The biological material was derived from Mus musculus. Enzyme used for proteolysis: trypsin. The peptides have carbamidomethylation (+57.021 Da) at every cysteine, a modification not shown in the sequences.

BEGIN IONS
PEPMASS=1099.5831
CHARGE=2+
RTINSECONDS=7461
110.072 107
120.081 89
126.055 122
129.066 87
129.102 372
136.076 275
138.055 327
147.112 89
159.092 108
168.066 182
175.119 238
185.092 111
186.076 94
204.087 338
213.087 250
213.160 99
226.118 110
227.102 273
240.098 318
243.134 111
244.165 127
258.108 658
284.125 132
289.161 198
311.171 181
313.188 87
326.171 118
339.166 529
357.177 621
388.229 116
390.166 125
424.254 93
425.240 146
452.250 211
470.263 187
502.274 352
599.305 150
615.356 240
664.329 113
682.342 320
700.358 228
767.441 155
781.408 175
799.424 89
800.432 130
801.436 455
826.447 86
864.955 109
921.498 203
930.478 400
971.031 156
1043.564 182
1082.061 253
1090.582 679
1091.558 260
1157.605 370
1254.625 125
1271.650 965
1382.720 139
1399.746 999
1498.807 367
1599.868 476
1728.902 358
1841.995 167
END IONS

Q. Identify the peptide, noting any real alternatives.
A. {"EQVLETVKNNIEWLNVNR": "99%"}

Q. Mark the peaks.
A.
  1399.746 y11
  1271.650 y10
  1090.582 p-H2O^2+
  258.108 b2
  357.177 b3
  339.166 b3-H2O
  1599.868 y13
  801.436 y6
  930.478 y7
  1157.605 y9
  1498.807 y12
  1728.902 y14
  502.274 y4
  682.342 b6-H2O
  240.098 b2-H2O
  615.356 y5
  175.119 y1
  700.358 b6
  452.250 b4-H2O
  921.498 y15^2+
  289.161 y2
  470.263 b4
  1043.564 y8
  781.408 b7-H2O
  1841.995 y15
  971.031 y16^2+
  599.305 b5
  1382.720 y11-NH3
  800.432 y13^2+
  1254.625 y10-NH3
  388.229 y3
  243.134 internal LE
  864.955 y14^2+
  159.092 imm W
  213.160 internal VL
  799.424 b7

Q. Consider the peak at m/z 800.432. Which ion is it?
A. The m/z 800.432 peak is y13^2+, meaning the last 13 residues (TVKNNIEWLNVNR), charge 2+.

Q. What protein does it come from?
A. Glutamyl aminopeptidase (Enpep, P16406), residues 917 to 934.

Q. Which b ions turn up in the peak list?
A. b2, b3, b4, b5, b6 and b7.

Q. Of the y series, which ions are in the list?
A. y1, y2, y3, y4, y5, y6, y7, y8, y9, y10, y11, y12, y13, y14, y15 and y16.